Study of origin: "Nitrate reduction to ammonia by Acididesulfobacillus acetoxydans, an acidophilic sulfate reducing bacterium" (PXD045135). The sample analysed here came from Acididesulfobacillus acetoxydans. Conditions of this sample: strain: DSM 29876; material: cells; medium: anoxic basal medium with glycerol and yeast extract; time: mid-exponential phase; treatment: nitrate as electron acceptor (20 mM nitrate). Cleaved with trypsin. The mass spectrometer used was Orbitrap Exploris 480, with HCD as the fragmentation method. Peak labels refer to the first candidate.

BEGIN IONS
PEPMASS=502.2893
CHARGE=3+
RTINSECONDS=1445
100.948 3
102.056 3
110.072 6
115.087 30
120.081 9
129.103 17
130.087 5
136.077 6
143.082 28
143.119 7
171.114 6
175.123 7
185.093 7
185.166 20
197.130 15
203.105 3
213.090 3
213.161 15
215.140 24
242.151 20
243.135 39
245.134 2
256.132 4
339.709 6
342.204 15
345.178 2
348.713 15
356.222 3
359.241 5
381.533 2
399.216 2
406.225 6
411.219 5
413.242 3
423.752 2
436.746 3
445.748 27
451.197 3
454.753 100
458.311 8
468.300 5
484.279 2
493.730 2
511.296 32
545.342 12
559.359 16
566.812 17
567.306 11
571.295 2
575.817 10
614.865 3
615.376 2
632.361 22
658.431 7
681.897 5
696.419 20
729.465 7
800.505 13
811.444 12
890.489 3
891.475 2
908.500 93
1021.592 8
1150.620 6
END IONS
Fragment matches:
  454.753 y8^2
  908.500 y8
  243.135 internal LE
  511.296 y9^2
  115.087 a2
  143.082 b2
  445.748 y8-H2O^2
  215.140 internal LE-CO
  632.361 y11^2
  242.151 b3
  185.166 internal VL-CO
  696.419 y6
  566.812 y10-H2O^2
  559.359 y5
  342.204 internal VLE
  213.161 internal VL
  348.713 y6^2
  811.444 y7
  567.306 y10-NH3^2
  575.817 y10^2
  458.311 y4
  1021.592 y9
  143.119 internal AV-CO
  185.093 internal PD-CO
  339.709 y6-H2O^2
  1150.620 y10
  171.114 internal AV
  406.225 y7^2
  110.072 Imm-H
  681.897 y12^2
  359.241 y3
  356.222 internal LEI
  890.489 y8-H2O
  413.242 internal AVLE
  213.090 internal PD
  102.056 Imm-E
  451.197 internal PDHT
  891.475 y8-NH3
  484.279 b5
First choice: AAVLEIPDHTVAIR - 0.99
Precursor mass error: +3.4 ppm
Backbone bonds with an ion: 10 of 13
Protein match: Acetate kinase (ackA, A0A8S0Y446)
Species: Acididesulfobacillus acetoxydans
Precursor neutral mass: 1503.846 Da